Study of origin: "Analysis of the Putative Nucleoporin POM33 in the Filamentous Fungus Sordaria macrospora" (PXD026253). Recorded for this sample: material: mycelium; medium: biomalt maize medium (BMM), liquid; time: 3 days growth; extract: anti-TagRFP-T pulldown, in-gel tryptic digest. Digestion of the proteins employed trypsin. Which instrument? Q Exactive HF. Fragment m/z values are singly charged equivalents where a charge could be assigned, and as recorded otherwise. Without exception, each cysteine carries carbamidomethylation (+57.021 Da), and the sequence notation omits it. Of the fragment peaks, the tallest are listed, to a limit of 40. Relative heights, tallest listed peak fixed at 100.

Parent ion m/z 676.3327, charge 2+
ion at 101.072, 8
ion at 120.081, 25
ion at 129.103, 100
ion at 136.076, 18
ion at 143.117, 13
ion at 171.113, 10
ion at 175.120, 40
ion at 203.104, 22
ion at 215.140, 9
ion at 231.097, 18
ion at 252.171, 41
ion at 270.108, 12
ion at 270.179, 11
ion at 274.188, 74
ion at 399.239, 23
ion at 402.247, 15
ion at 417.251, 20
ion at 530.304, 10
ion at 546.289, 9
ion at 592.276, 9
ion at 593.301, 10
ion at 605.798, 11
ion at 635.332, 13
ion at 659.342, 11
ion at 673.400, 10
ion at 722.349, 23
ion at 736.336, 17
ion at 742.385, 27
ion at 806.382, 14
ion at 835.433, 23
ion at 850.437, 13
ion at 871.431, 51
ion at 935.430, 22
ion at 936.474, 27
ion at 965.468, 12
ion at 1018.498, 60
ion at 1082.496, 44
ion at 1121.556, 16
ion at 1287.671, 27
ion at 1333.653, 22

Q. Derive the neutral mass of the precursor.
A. Using (m/z − 1.00728) × 2, the mass is 1350.651 Da.

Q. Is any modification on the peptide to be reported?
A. No reportable modification.

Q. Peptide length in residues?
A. 12 amino acid residues.

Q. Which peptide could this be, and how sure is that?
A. TENATIEAAFER 0.90

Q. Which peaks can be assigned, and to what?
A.
y1 175.120
y5 593.301
y6 722.349
y7 835.433
y8 936.474
y10 1121.556
b2 231.097
a2 203.104
Imm-F 120.081

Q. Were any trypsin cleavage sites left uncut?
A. None were missed.

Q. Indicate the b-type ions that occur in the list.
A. b2.